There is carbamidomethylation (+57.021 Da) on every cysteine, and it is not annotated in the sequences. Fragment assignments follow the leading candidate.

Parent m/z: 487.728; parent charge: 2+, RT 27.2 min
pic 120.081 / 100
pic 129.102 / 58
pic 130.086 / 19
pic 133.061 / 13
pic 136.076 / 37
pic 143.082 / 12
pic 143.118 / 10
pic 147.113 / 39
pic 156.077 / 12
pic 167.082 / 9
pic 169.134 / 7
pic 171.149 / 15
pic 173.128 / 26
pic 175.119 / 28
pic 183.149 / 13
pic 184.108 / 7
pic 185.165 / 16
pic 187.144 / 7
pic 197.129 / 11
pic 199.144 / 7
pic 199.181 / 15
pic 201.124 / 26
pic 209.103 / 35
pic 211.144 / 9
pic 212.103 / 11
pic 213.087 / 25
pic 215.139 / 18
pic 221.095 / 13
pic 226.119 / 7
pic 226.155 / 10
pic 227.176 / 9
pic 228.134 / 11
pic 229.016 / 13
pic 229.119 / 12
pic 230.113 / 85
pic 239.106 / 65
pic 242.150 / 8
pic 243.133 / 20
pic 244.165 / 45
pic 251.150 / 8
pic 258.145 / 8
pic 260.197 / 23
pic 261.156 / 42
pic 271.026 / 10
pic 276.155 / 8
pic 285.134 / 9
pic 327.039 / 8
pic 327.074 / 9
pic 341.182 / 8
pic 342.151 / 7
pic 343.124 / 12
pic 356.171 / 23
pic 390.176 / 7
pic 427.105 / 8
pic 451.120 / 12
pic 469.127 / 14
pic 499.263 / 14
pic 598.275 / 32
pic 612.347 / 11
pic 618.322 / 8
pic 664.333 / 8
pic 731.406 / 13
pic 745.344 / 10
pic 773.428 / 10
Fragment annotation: 133.06 [y1+], 230.11 [y2+], 209.10 [b2+], 356.17 [b3+], 598.28 [b5+], 745.34 [b6+], 212.10 [y2-H2O+], 213.09 [y2-NH3+], 390.18 [internal FQN], 120.08 [immonium F]
Top candidate: AHFQNFPN - near certain
Calculated monoisotopic mass: 973.4406 Da; Share of listed intensity explained: 28%; Cleavages seen: 5 of 7; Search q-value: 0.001; Source protein: Transportin-1 (TNPO1, Q92973); Organism: Homo sapiens

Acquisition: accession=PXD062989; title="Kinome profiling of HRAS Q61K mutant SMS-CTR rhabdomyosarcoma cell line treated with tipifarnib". The sample analysed here came from Homo sapiens. Cell lysates (1 mg protein) enriched on multiplexed kinase inhibitor beads, eluted, reduced/alkylated, trypsin digested, C18 desalted; 120-min nanoLC gradient on 25 cm EASY-Spray C18, Orbitrap Exploris 480 DDA HCD. Conditions of this sample: strain: SMS-CTR; material: rhabdomyosarcoma cell line; genotype: HRAS Q61K mutant; extract: multiplexed kinase inhibitor bead enrichment. Digestion protease: trypsin. The spectra were recorded with HCD fragmentation.